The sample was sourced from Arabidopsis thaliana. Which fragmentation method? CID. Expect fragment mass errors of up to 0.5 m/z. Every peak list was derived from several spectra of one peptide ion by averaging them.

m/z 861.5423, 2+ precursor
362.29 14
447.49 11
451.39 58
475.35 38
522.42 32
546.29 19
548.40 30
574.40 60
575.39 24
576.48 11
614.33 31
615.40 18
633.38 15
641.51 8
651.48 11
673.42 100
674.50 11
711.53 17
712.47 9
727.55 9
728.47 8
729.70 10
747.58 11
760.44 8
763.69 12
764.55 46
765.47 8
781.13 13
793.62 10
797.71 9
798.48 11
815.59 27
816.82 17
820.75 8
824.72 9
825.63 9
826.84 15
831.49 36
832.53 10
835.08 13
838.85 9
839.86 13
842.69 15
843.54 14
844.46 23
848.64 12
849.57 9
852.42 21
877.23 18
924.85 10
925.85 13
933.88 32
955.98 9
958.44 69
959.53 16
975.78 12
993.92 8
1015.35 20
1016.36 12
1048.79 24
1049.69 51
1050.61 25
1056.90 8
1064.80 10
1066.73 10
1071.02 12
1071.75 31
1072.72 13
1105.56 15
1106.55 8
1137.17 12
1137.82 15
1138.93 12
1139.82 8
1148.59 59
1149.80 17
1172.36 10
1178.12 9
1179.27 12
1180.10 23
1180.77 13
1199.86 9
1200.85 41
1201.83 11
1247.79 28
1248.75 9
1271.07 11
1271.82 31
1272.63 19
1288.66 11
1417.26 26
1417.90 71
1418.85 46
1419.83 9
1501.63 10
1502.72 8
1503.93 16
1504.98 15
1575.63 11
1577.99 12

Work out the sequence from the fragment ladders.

Precursor: m/z 861.5423; charge: 2+; neutral mass: 1721.070 Da.

Here is the y series, read from the C-terminus and starting from water plus a proton (19.018):
y1 451.39: +432.37 = K(+304.21)
y2 522.42: +71.03 = A
y3 651.48: +129.06 = E
y4 764.55: +113.07 = L/I
y6 1049.69: +285.14 = a gap consistent with E + R, or V + W
y7 1148.59: +98.90 = V
y8 1247.79: +99.20 = V
Final y -> MH+: 474.29 = a gap consistent with A + V, or G + L/I, after taking off the terminal +304.21

The b ladder begins at 1.007 (a proton) and is read from the N-terminus:
b1 362.29: +361.28 = G with the terminal +304.21
b2 475.35: +113.06 = L/I
b3 574.40: +99.05 = V
b4 673.42: +99.02 = V
b 1071.75: +398.33 = a gap of unknown composition
b 1200.85: +129.10 = E
b 1271.82: +70.97 = A
From the last b ion to the whole peptide (MH+ - H2O): 432.25 = K(+304.21)

These steps get as far as (+304.21)-GLVV{285.14}LEAK(+304.21), leaving the gaps open. Read L as L or I.

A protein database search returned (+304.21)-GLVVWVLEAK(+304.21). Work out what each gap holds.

WV accounts for the 285.14 gap (calc. 285.148).
Total: 1721.070 Da calculated, 1721.070 Da from the precursor.

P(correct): 99%
Fragment ions:
y1	451.39
y2	522.42
y3	651.48
y4	764.55
y6	1049.69
y7	1148.59
y8	1247.79
b1	362.29
b2	475.35
b3	574.40
b4	673.42
b7	1071.75
b8	1200.85
b9	1271.82
b3 isotope	575.39
b4 isotope	674.50
y4 isotope	765.47
y6 isotope	1050.61
b7 isotope	1072.72
b8 isotope	1201.83
y8 isotope	1248.75
b9 isotope	1272.63